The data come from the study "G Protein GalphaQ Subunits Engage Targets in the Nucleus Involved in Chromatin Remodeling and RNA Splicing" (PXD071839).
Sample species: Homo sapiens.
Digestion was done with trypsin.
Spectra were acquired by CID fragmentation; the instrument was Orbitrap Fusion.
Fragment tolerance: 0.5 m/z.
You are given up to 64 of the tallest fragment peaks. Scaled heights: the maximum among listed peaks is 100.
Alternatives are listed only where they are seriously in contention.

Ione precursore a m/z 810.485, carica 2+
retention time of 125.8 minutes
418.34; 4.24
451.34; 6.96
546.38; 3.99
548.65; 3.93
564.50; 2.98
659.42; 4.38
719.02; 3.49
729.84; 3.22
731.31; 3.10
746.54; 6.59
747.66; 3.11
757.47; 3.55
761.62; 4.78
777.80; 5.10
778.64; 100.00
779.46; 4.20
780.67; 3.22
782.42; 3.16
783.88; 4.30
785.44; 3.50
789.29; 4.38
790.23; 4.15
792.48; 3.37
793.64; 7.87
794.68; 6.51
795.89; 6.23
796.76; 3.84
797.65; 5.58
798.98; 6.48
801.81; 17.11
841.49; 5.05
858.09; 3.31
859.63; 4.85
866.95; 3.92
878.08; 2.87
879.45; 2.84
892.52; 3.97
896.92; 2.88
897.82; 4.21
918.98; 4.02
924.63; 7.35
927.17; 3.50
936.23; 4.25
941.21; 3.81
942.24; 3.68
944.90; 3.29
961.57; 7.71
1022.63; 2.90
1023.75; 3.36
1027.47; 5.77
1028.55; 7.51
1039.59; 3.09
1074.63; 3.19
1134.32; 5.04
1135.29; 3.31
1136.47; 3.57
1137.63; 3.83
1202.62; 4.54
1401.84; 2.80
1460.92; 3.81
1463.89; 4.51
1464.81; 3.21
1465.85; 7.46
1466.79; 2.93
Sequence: (tmtpro)-LQLSLYM(ox)K(tmtpro) (99%)
Modified residues: a TMTpro tag on the N-terminus, oxidation on M7 and a TMTpro tag on K8 | Molecular formula: C62[13C]14H128N12[15N]4O19S | Calculated mass: 1618.9613 Da | Matched intensity: 19% | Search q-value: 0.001 | Measured neutral mass: 1618.955 Da
Explained peaks: y1 (451.34), y5 (961.57), y6 (1074.63), y7 (1202.62), b1 (418.34), b2 (546.38), b3 (659.42), b4 (746.54), b5 (859.63), b6 (1022.63), b5-H2O (841.49), precursor-H2O++ (801.81), b4 13C (747.66)